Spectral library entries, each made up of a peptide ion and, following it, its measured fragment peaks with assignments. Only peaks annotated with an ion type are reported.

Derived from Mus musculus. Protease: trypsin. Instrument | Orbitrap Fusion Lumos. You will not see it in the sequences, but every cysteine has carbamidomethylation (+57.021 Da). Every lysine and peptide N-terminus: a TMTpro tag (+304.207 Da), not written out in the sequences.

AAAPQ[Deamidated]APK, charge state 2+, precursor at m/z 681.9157
(141.102 m/z, 65) = internal AP-28 | (169.097 m/z, 87) = internal AP | (298.138 m/z, 74) = internal APQ[Deamidated] | (305.214 m/z, 435) = tag ion
(348.256 m/z, 299) = a1 | (374.729 m/z, 33) = y4(2+) | (376.251 m/z, 1000) = b1 | (395.192 m/z, 70) = internal PQ[Deamidated]AP
(419.293 m/z, 123) = a2 | (423.256 m/z, 33) = y5(2+) | (447.288 m/z, 831) = b2 | (451.319 m/z, 481) = y1
(490.331 m/z, 72) = a3 | (518.325 m/z, 315) = b3 | (548.372 m/z, 66) = y2 | (587.383 m/z, 111) = a4
(615.378 m/z, 239) = b4 | (748.451 m/z, 855) = y4 | (845.504 m/z, 488) = y5 | (912.510 m/z, 43) = b7
(916.540 m/z, 355) = y6 | (987.577 m/z, 97) = y7
Estimated probability: 0.95